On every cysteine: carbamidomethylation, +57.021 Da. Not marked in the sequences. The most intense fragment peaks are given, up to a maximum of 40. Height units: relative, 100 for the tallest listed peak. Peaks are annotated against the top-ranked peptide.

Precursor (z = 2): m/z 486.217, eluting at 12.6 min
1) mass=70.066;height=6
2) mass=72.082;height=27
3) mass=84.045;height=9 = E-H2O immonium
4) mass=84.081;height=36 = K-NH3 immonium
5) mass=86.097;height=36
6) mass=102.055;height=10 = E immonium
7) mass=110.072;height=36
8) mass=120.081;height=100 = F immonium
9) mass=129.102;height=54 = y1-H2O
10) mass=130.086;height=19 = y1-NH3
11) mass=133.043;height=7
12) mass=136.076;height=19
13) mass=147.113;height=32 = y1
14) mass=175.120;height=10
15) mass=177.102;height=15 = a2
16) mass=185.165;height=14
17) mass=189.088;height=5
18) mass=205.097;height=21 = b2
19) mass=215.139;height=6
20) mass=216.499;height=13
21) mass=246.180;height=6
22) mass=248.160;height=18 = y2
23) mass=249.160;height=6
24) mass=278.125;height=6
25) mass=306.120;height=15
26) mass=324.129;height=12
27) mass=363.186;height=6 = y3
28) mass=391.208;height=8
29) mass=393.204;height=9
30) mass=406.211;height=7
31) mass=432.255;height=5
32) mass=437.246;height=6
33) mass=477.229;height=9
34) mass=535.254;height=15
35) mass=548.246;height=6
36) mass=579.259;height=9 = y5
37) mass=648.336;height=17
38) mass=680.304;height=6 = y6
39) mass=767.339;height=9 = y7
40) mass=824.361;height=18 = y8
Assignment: FGSTSEDTK (high)
Monoisotopic mass: 970.4244 Da; Share of listed intensity explained: 54%; Bond coverage: 7 of 8; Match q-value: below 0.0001; Precursor neutral mass: 970.419 Da
Likely also present: EGHIECVK (2+, m/z 486.24): y2 246.180, b3 324.129, y3 406.211, y4 535.254, y5 648.336

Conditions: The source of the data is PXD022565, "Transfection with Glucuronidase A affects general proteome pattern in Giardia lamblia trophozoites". The origin of the sample is Giardia duodenalis assemblage B. Sample conditions: strain: WBC6; material: trophozoites; genotype: wild type (untransfected); medium: modified TYI-S-33. The sample was digested using trypsin. The measurements used Q Exactive HF as the mass spectrometer and HCD for fragmentation.